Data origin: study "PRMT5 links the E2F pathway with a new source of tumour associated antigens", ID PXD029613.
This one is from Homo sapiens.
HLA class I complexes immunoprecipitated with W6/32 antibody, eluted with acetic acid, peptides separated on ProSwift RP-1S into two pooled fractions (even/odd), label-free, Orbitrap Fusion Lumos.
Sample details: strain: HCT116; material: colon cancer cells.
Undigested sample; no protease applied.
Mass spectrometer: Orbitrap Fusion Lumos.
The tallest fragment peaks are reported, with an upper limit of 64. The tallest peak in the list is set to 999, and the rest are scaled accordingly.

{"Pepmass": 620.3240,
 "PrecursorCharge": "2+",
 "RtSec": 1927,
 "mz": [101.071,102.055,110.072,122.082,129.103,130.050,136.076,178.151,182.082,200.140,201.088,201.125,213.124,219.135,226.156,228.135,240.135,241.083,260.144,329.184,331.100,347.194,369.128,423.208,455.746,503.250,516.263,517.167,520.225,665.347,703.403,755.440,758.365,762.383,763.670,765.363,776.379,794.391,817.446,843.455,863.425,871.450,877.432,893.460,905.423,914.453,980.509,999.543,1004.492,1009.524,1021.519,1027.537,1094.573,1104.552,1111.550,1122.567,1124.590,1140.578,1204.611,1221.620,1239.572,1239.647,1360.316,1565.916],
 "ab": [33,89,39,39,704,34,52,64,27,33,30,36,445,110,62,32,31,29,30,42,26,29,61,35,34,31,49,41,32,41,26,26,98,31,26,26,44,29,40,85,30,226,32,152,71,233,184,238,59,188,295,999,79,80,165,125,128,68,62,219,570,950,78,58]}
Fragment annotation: [(101.071, "immonium Q"), (102.055, "immonium E"), (136.076, "immonium Y"), (201.125, "y2-H2O"), (219.135, "y2"), (260.144, "b2"), (329.184, "y3-H2O"), (347.194, "y3"), (423.208, "b3"), (520.225, "b4-NH3"), (665.347, "b5"), (703.403, "y6"), (776.379, "b6-H2O"), (794.391, "b6"), (817.446, "y7"), (893.460, "b7"), (980.509, "y8"), (1004.492, "b8-NH3"), (1021.519, "b8"), (1094.573, "a9"), (1104.552, "b9-H2O"), (1111.550, "y9"), (1122.567, "b9"), (1239.647, "parent")]
Interpretation: KMYNKEVQTV [99%]
Mass error: +0.4 ppm | Matched intensity: 34% | Bonds covered: 9 of 9 | Measured neutral mass: 1238.633 Da